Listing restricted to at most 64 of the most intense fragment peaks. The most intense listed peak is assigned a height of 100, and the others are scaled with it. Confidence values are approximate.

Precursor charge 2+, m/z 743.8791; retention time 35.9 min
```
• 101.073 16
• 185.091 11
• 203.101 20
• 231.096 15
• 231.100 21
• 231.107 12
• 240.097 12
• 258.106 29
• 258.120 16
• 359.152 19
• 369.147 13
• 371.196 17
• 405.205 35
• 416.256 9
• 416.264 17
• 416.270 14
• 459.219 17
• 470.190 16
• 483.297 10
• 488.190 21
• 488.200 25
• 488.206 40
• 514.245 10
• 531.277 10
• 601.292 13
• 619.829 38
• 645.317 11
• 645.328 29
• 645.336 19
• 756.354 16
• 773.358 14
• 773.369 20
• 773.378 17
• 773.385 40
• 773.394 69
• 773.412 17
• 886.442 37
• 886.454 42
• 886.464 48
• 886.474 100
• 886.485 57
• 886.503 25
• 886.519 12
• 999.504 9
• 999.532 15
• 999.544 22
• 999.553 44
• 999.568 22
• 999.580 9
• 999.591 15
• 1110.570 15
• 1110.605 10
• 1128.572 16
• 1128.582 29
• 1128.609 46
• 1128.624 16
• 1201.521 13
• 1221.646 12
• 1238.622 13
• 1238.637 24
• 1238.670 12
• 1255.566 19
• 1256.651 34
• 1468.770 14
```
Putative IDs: {"TEQEIIQNDRQL": "secure"}
Modified residues: none | Molecular formula: C61H103N19O24 | Calculated monoisotopic mass: 1485.7423 Da | Share of listed intensity explained: 37% | Cleavages seen: 7 of 11 | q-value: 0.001 | Taxon: Homo sapiens | Neutral mass: 1485.744 Da | Residues whose order the peaks leave open: T1-E2, N8-D9, R10-L12
Marked peaks: 416.264: y3 | 645.328: y5 | 773.394: y6 | 886.474: y7 | 999.553: y8 | 1128.609: y9 | 1256.651: y10 | 231.096: b2 | 359.152: b3 | 488.200: b4 | 601.292: b5 | 756.354: y6-NH3 | 1110.605: y9-H2O | 1238.637: y10-H2O | 619.829: y10-H2O(2+) | 470.190: b4-H2O | 203.101: a2

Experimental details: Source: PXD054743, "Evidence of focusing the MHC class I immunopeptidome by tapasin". The sample is from Homo sapiens. The study asks whether the peptide-editing chaperone tapasin focuses the MHC class I peptide repertoire toward high-affinity ligands. MHC class I peptides were eluted from 721.220 cells engineered to express tapasin and one of three closely related allomorphs: HLA-B*44:02 (tapasin dependent), HLA-B*44:05 (tapasin independent) or HLA-B*44:05 W147A (tapasin dependent). The peptides of each line were fractionated into pools and analysed by mass spectrometry. Recorded for this sample: strain: LCL 721.220; material: B-lymphoblast cell line; genotype: HLA-B*44:05 with tapasin; extract: MHC class I immunoaffinity purified peptides, acid eluted; fraction: 2. These are peptides measured without any protease digest. The spectra were recorded on TripleTOF 5600.